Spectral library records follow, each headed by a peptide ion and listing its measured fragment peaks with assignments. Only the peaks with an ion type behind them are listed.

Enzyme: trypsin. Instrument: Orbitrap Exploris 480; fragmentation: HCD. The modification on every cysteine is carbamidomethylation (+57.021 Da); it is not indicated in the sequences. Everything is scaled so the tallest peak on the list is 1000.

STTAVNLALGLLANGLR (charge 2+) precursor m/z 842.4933
143.117:102 <int AV-CO>,
171.113:73 <int AV>,
173.092:82 <int TA>,
175.119:113 <y1>,
272.124:217 <b3-H2O>,
285.158:63 <int AVN>,
290.133:72 <b3>,
343.159:378 <b4-H2O>,
345.224:64 <y3>,
361.170:348 <b4>,
442.225:71 <b5-H2O>,
455.271:57 <y9-NH3++>,
459.266:143 <y4>,
460.238:120 <b5>,
530.304:226 <y5>,
557.257:70 <b6-NH3>,
574.280:65 <b6>,
643.391:209 <y6>,
670.346:70 <b7-NH3>,
687.367:179 <b7>,
740.389:85 <b8-H2O>,
741.384:85 <b8-NH3>,
756.479:191 <y7>,
758.407:82 <b8>,
813.493:1000 <y8>,
909.542:187 <y9-NH3>,
926.578:617 <y9>,
997.616:823 <y10>,
1110.707:267 <y11>,
1224.745:748 <y12>,
1323.818:207 <y13>
Confidence in the match: 0.99

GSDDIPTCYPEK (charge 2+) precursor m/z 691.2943
117.066:26 <a2>,
127.050:27 <b2-H2O>,
129.102:101 <y1-H2O>,
136.076:41 <immonium Y>,
145.061:76 <b2>,
147.113:48 <y1>,
201.122:77 <int DI-CO>,
227.102:18 <int PE>,
229.119:35 <int DI>,
231.060:20 <int DD>,
242.077:40 <b3-H2O>,
258.144:26 <y2-H2O>,
260.088:57 <b3>,
318.093:35 <int SDD>,
357.102:64 <b4-H2O>,
359.139:31 <int PTC>,
373.210:122 <y3>,
375.114:340 <b4>,
447.706:41 <y7++>,
460.203:197 <a5>,
470.189:63 <b5-H2O>,
488.197:118 <b5>,
522.201:50 <int PTCY>,
536.269:52 <y4>,
696.302:30 <y5>,
797.350:43 <y6>,
876.393:39 <y7-H2O>,
894.401:1000 <y7>,
1007.491:37 <y8>,
1122.524:24 <y9>
Confidence in the match: 0.90

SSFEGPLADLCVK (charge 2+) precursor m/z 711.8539
102.055:56 <immonium E>,
120.081:1000 <immonium F>,
129.102:106 <y1-H2O>,
147.113:111 <y1>,
175.071:63 <b2>,
304.130:242 <b3-H2O>,
322.139:54 <b3>,
334.138:62 <int FEG>,
406.210:79 <y3>,
519.298:87 <y4>,
634.318:134 <y5>,
705.362:140 <y6>,
818.442:76 <y7>,
915.495:292 <y8>,
972.518:476 <y9>,
1101.562:137 <y10>
Confidence in the match: 0.99

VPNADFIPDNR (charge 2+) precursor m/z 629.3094
120.081:99 <immonium F>,
169.133:285 <a2>,
175.119:148 <y1>,
183.149:163 <int IP-CO>,
184.107:65 <int PN-CO>,
186.087:78 <int NA>,
197.128:249 <b2>,
211.144:94 <int IP>,
212.102:330 <int PN>,
230.078:109 <int DN>,
283.139:222 <int PNA>,
289.161:705 <y2>,
311.169:86 <b3>,
382.203:85 <b4>,
398.167:243 <int PNAD>,
497.232:110 <b5>,
501.239:1000 <y4>,
545.234:168 <int PNADF>,
579.778:708 <y10++>,
614.325:278 <y5>,
620.803:84 <parent-NH3++>,
644.301:101 <b6>,
658.318:181 <int PNADFI>,
729.391:66 <a7>,
757.389:113 <b7>,
761.392:468 <y6>,
876.417:489 <y7>,
947.454:429 <y8>,
969.460:66 <b9>,
1061.496:590 <y9>,
1158.549:102 <y10>
Confidence in the match: 0.90